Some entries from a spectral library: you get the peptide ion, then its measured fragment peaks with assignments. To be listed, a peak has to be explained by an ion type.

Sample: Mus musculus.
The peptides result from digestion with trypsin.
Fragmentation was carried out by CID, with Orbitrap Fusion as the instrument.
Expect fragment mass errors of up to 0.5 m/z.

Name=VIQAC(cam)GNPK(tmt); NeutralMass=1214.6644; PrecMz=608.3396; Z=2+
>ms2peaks
MZ 213.4 INT 3 [b2]
MZ 341.4 INT 14 [b3]
MZ 376.4 INT 8 [y1]
MZ 377.5 INT 2 [y1 isotope]
MZ 412.4 INT 9 [b4]
MZ 473.5 INT 100 [y2]
MZ 474.4 INT 19 [y2 isotope]
MZ 502.5 INT 53 [y7^2+]
MZ 544.4 INT 5 [a5]
MZ 572.3 INT 15 [b5]
MZ 573.4 INT 7 [b5 isotope]
MZ 587.4 INT 13 [y3]
MZ 588.6 INT 3 [y3 isotope]
MZ 599.7 INT 34 [p-H2O^2+]
MZ 629.3 INT 5 [b6]
MZ 644.5 INT 31 [y4]
MZ 645.5 INT 6 [y4 isotope]
MZ 726.3 INT 23 [b7-NH3]
MZ 727.4 INT 7 [b7-NH3 isotope]
MZ 743.4 INT 40 [b7]
MZ 744.5 INT 9 [b7 isotope]
MZ 804.4 INT 21 [y5]
MZ 805.4 INT 7 [y5 isotope]
MZ 840.6 INT 5 [b8]
MZ 875.4 INT 25 [y6]
MZ 876.5 INT 9 [y6 isotope]
MZ 1003.5 INT 3 [y7]
Assignment confidence: 99%